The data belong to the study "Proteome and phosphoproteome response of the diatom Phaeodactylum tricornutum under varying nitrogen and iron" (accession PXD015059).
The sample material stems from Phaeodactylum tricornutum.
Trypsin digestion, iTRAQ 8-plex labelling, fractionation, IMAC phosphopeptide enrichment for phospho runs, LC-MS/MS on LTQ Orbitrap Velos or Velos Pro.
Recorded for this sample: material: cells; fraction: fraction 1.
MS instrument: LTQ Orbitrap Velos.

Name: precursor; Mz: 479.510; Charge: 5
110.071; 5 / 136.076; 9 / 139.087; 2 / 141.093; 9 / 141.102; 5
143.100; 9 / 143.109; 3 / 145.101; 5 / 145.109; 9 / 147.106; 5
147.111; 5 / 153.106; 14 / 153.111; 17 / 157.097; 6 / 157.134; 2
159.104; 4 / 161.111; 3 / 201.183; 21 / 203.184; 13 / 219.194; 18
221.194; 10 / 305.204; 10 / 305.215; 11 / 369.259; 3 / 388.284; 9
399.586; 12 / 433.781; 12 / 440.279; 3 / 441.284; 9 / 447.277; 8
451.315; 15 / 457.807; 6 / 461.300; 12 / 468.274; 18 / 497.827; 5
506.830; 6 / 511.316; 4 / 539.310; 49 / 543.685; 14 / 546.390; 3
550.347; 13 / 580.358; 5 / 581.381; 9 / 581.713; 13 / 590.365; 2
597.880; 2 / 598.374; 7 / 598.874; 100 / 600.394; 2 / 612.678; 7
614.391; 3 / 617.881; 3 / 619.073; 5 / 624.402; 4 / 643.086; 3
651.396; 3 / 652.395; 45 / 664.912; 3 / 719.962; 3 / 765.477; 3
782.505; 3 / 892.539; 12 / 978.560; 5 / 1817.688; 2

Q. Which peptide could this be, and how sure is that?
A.
1. (+304.21)-YAILK(+304.21)PSK(+304.21)EK(+304.21) (confidence 99%)

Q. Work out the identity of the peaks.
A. {"imm. Y": 136.076, "intact tag": 305.215, "y5^3+": 399.586, "a1": 440.279, "y1": 451.315, "b1": 468.274, "y3-H2O^2+": 497.827, "y3^2+": 506.830, "a2": 511.316, "b2": 539.310, "y6^3+": 543.685, "internal LK(+304.21)": 546.390, "y4^2+": 550.347, "y2": 580.358, "y7^3+": 581.381, "y7^3+ iso1": 581.713, "y5-NH3^2+": 590.365, "y5^2+": 598.874, "y8^3+": 619.073, "a3": 624.402, "b3": 652.395, "b4": 765.477}

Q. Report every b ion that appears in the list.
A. b1, b2, b3 and b4.